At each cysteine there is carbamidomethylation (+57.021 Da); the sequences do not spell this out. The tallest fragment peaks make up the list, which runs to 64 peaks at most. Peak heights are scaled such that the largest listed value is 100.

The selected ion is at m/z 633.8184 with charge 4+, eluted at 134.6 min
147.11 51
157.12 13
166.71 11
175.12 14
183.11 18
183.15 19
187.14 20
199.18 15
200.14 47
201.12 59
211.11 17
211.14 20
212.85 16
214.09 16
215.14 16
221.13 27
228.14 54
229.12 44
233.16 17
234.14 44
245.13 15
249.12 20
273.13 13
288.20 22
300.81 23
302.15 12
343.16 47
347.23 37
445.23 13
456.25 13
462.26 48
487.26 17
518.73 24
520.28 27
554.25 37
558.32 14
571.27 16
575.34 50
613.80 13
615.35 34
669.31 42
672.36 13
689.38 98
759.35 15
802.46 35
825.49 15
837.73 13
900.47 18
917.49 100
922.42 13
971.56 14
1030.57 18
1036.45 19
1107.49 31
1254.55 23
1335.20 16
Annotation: y1 +K (147.11); y2 +S (234.14); y3 +L (347.23); y4 +D (462.26); y5 +L (575.34); y6 +N (689.38); y7 +L (802.46); y8 +D (917.49); y9 +L (1030.57); b2 +NL (228.14); b6 (759.35); b7 +Y (922.42); b8 +N (1036.45); b8^2 (518.73); b9 +A (1107.49); b9^2 (554.25); b10 +F (1254.55); y4-NH3 (445.23); y6-NH3 (672.36); y8-NH3 (900.47); b2-NH3 (211.11); b11-H2O^2 (669.31); a2 (200.14); int. LS-H2O (183.11); int. LS (201.12); int. FT-CO (221.13); int. LD (229.12); int. FT (249.12); int. DLN (343.16); int. LDLN (456.25)
Possible identities:
* NLQHHEYNAFTFLDLNLDLSK	0.99
Modifications: none | Monoisotopic mass: 2531.2445 Da | Precursor mass error: +0.0 ppm | Cleavages seen: 15 of 20 | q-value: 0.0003 | Residues the ladder does not order: N1-L2, Q3-E6, T11-F12

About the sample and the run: Sample source (organism): Rattus norvegicus. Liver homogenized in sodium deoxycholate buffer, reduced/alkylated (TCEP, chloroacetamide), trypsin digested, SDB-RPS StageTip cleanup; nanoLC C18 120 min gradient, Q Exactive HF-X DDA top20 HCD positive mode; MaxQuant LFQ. Conditions of this sample: strain: Sprague-Dawley; material: liver; treatment: none (standard diet alone); dose: 0 mg/kg body weight; medium: standard diet; time: 12 weeks. Protease for the digest: trypsin. Fragmentation: HCD.